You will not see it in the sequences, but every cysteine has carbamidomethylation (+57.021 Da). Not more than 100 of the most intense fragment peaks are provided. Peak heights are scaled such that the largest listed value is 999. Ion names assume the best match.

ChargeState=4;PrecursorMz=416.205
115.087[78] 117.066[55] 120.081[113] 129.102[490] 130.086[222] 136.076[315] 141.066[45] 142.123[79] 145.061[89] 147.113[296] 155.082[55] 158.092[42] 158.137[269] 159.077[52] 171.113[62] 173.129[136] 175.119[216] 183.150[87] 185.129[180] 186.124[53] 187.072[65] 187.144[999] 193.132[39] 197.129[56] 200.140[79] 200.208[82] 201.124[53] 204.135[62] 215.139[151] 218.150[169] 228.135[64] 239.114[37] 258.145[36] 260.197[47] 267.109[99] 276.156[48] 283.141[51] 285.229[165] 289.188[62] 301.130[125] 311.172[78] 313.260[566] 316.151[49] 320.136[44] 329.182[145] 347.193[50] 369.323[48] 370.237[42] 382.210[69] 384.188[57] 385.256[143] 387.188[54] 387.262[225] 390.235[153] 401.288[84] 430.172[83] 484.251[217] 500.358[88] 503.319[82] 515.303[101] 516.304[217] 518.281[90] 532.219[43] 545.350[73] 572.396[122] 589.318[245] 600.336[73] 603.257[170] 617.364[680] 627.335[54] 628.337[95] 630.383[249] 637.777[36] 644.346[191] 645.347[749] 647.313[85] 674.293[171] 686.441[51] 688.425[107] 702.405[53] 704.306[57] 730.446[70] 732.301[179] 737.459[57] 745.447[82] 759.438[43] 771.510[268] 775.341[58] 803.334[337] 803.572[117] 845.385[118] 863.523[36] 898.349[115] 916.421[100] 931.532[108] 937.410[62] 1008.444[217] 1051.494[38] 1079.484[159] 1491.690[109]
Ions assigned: y(1)-H2O 129.10, y(1)-NH3 130.09, Y immonium 136.08, y(1) 147.11, b(2) 171.11, y(2)-H2O 200.14, y(2)-NH3 201.12, y(2) 218.15, y(3)-H2O 329.18, y(3) 347.19, b(7)²⁺ 387.19, y(4) 484.25, y(5) 647.31, y(12) 1491.69
Peptide: VAAMREDELYHEAK
How sure: highly likely, 90%
Alternatives: none
Modifications: none
Molecular formula: C71H112N20O24S
Share of listed intensity explained: 17%
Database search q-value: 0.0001
From protein: Pyridoxal 5'-phosphate synthase subunit PdxS (pdxS, A0A0B7GZH6)
Residues whose order the peaks leave open: V1-A2, A3-D7, E8-L9
Another precursor seems to contribute: TLNLTAAK, charge 2, m/z 416.25; its peaks: b(2) 215.14, y(3) 289.19, y(4) 390.24, y(5) 503.32, y(6) 617.36, y(7) 730.45

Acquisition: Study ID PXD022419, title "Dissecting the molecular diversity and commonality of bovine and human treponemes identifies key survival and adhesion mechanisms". Sample details: organism: Treponema phagedenis; material: cell pellet. Peptides were generated by digestion with trypsin. MS used: Q Exactive.